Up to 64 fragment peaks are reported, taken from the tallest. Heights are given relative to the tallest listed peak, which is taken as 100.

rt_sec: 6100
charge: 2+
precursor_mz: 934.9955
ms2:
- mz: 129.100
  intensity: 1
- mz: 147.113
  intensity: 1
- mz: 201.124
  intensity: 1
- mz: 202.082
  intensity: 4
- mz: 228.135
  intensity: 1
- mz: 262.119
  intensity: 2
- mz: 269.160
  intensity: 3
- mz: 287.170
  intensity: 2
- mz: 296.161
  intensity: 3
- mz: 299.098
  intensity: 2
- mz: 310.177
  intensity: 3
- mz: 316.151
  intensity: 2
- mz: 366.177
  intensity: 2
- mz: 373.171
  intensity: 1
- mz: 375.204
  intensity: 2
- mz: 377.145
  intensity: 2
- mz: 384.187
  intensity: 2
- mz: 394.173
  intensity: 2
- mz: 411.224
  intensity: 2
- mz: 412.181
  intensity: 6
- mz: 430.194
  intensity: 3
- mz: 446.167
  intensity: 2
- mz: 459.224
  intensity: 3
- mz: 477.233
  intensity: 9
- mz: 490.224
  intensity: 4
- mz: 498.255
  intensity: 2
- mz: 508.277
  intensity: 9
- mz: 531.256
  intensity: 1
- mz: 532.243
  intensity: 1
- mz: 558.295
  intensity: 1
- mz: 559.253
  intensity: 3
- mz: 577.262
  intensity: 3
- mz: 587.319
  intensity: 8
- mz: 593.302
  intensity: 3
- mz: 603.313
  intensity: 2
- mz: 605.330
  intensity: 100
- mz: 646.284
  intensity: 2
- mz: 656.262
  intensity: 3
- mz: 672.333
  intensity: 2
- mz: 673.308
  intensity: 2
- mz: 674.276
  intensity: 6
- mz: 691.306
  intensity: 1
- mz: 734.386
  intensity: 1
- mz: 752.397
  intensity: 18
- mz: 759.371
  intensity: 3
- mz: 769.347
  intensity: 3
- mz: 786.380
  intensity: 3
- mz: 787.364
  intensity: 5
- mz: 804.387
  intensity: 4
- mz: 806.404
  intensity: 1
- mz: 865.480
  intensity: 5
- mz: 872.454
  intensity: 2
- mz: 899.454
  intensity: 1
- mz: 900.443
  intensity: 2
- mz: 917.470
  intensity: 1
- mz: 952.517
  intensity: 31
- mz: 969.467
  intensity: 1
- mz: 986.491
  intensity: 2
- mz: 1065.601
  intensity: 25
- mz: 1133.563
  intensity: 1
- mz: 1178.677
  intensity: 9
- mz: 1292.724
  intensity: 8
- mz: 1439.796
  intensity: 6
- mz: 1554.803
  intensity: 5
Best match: GGSLDFNLISLFPPTYK
Confidence: 99%
Mods: none; Cleavages seen: 14 of 16; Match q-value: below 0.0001; Protein match: non-reducing end alpha-L-arabinofuranosidase (SMACR_03542, A0A8S9A4T6); Order not fixed by the main ion series: G1-S3
Peaks accounted for:
y5: 605.330
y8: 952.517
y9: 1065.601
y6: 752.397
y4: 508.277
y10: 1178.677
y5-H2O: 587.319
y11: 1292.724
y12: 1439.796
b5-H2O: 412.181
b7-NH3: 674.276
b8-NH3: 787.364
y7: 865.480
y13: 1554.803
b8: 804.387
b3: 202.082
b6-H2O: 559.253
b6: 577.262
b5: 430.194
b8-H2O: 786.380
y2: 310.177
int. PPTY: 459.224
int. PPT: 296.161
int. FNL: 375.204
int. DFN: 377.145
y3: 411.224
int. FN: 262.119
int. SLD: 316.151
b9-NH3: 900.443
b10-H2O: 986.491
b7: 691.306
y1: 147.113
y6-H2O: 734.386
int. SL: 201.124
b9-H2O: 899.454
b9: 917.470
int. NL: 228.135
int. GSLD: 373.171

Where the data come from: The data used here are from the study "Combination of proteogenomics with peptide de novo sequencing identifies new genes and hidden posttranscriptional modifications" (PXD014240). The material is from Sordaria macrospora. Recorded for this sample: strain: R19027 (wild type); genotype: wild type; genome: PRJNA391581; material: mycelium; time: 7 days; medium: BMM liquid medium; method: trypsin digestion, pH 8. The protease here was trypsin.